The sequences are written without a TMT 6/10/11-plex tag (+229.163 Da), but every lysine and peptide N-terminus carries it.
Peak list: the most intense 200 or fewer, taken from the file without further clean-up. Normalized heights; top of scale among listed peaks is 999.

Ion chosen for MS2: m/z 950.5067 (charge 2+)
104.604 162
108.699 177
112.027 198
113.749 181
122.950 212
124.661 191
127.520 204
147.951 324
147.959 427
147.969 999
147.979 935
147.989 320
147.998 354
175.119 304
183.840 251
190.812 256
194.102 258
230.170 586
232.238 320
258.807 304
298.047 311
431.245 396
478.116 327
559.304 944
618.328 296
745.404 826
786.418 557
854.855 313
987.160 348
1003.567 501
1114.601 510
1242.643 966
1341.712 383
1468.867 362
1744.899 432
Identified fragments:
mz,ion
175.119,y1
786.418,y8
1242.643,y13
1341.712,y14
431.245,b2
559.304,b3
745.404,b5
1114.601,b9
230.170,intact tag
Putative IDs:
1) SNQVSIAGQPAGVESAR (fairly high)
Molecular formula: C76[13C]4H135N24[15N]O28
Monoisotopic mass: 1899.0013 Da
Matched intensity: 38%
Bond coverage: 6 of 16
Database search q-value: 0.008
Stretches of unproven order: S1-N2, I6-Q9, P10-A16

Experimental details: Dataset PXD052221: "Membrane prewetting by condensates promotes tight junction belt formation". Sample from Canis lupus familiaris. Time-resolved APEX2 proximity proteomics of ZO-1 in MDCK-II cells after a calcium switch, to follow how tight junction composition changes during belt assembly. Samples are compared with the calcium-depleted state (time zero) using TMT10plex labelling. Conditions of this sample: strain: MDCK-II. Proteolysis was carried out with trypsin. Measured on Orbitrap Fusion Lumos.